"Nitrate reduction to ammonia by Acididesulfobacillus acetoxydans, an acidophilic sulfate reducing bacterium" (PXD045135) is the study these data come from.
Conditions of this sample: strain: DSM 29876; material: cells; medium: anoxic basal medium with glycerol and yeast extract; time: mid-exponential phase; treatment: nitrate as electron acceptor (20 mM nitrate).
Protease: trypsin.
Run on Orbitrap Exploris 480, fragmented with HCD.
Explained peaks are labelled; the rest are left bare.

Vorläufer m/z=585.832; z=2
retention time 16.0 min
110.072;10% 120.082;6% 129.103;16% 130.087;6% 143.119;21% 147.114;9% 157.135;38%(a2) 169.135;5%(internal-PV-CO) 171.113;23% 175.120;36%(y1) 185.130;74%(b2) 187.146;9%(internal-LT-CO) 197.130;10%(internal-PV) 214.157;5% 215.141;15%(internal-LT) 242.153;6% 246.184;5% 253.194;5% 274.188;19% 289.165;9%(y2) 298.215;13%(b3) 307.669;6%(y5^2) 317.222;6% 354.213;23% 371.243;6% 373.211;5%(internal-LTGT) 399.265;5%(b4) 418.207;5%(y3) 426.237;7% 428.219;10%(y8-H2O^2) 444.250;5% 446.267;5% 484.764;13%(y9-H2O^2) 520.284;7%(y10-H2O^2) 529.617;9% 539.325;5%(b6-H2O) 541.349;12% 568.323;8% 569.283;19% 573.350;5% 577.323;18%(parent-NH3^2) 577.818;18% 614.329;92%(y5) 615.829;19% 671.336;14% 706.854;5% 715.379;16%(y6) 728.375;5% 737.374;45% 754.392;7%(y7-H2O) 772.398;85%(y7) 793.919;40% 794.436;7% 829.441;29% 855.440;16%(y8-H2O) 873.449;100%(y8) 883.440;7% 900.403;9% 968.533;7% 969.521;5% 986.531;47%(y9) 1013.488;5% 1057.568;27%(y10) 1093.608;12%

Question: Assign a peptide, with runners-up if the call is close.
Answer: IALTGTPVENR
Certainty: 99%

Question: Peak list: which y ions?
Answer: y1, y2, y3, y5, y6, y7, y8, y9 and y10.

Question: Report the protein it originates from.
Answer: Helicase SWF/SNF-related protein (DEACI_1878, A0A8S0Y2V0), residues 576 to 586.

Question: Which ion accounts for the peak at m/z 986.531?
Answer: That's y9 at m/z 986.531, in other words the last 9 residues (LTGTPVENR), charge 1+.

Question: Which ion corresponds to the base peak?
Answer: The ion y8 gives the peak at m/z 873.449; it corresponds to the last 8 residues (TGTPVENR), charge 1+.